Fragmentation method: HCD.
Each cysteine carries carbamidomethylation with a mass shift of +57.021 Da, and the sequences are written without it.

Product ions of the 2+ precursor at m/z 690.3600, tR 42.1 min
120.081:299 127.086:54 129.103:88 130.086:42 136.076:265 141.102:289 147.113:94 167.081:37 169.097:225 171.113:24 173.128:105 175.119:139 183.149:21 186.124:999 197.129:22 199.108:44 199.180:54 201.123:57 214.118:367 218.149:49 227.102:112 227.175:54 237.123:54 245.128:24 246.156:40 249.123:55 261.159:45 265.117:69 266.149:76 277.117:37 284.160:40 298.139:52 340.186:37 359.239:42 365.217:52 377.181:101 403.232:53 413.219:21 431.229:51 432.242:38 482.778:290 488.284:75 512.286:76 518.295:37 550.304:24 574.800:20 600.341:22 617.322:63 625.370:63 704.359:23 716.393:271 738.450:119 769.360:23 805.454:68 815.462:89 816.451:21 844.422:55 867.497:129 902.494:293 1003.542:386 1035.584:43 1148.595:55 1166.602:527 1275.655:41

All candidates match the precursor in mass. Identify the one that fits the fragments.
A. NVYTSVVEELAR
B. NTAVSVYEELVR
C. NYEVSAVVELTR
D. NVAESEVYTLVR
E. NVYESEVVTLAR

A, i.e. NVYTSVVEELAR.

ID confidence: very strong
Assigned peaks:
  175.119 y1
  246.156 y2
  359.239 y3
  488.284 y4
  617.322 y5
  716.393 y6
  815.462 y7
  902.494 y8
  1003.542 y9
  1166.602 y10
  214.118 b2
  377.181 b3
  1148.595 y10-H2O
  574.800 y10-H2O^2
  186.124 a2
  237.123 int(YT-CO)
  265.117 int(YT)
  136.076 imm Y